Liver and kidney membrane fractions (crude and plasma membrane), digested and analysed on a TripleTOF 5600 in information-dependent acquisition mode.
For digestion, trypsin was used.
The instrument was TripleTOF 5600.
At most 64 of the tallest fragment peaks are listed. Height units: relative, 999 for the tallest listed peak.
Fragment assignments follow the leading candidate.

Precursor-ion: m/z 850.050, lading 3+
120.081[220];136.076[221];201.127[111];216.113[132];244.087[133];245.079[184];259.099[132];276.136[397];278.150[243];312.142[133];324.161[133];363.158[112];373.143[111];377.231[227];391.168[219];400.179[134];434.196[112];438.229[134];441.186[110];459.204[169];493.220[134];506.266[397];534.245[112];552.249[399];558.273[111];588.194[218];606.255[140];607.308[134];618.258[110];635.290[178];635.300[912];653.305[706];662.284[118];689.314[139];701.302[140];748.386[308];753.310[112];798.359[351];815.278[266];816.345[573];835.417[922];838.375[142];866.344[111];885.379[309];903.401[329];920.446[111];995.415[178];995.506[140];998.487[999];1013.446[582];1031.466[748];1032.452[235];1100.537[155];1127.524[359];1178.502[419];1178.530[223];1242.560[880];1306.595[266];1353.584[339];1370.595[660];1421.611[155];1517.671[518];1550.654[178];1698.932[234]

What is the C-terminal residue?
Lysine, K.

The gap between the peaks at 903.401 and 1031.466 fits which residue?
The peaks are 128.065 apart, matching glutamine (Q) with residue mass 128.059.

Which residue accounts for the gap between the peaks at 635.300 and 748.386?
The step is 113.086; leucine or isoleucine (L/I) has residue mass 113.084 and matches it.

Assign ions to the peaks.
278.150 = y2; 506.266 = y4; 635.300 = y5; 748.386 = y6; 835.417 = y7; 998.487 = y8; 1127.524 = y9; 1242.560 = y10; 1370.595 = y11; 1517.671 = y12; 324.161 = b3; 552.249 = b5; 653.305 = b6; 903.401 = b8; 1031.466 = b9; 1178.530 = b10; 1306.595 = b11; 1421.611 = b12; 1550.654 = b13; 1353.584 = y11-NH3; 534.245 = b5-H2O; 635.290 = b6-H2O; 798.359 = b7-H2O; 400.179 = b7-NH3 2+; 885.379 = b8-H2O; 1013.446 = b9-H2O; 245.079 = int(DE); 276.136 = int(QF); 120.081 = imm. F; 136.076 = imm. Y

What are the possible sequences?
1. HSVNNTYSQFQDEYSLEEVMK (0.99)